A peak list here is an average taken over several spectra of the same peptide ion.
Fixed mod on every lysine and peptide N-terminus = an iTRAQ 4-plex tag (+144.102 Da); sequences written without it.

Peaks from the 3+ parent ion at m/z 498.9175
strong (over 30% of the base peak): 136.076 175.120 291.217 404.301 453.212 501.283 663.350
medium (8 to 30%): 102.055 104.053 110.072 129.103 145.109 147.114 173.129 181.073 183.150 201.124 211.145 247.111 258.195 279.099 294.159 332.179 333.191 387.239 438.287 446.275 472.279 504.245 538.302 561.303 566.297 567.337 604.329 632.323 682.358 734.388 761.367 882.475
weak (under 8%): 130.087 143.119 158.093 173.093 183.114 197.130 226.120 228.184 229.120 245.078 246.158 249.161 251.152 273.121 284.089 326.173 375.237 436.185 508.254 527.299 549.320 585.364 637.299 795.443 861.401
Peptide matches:
1. IENMEAPIYDR | almost certain, 99%
Matched intensity: 45% | Stretches of unproven order: Y9-D10
Interpreted peaks:
m/z 102.055: imm E
m/z 104.053: imm M
m/z 136.076: imm Y
m/z 145.109: tag ion
m/z 158.093: y_1-NH3
m/z 175.120: y_1
m/z 258.195: b_1
m/z 273.121: y_2-NH3
m/z 332.179: y_5 2+
m/z 387.239: b_2
m/z 436.185: y_3-NH3
m/z 453.212: y_3
m/z 501.283: b_3
m/z 566.297: y_4
m/z 604.329: a_4
m/z 632.323: b_4
m/z 663.350: y_5
m/z 734.388: y_6
m/z 761.367: b_5

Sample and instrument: The sample was prepared from Plasmodium falciparum. Fragmentation type: HCD.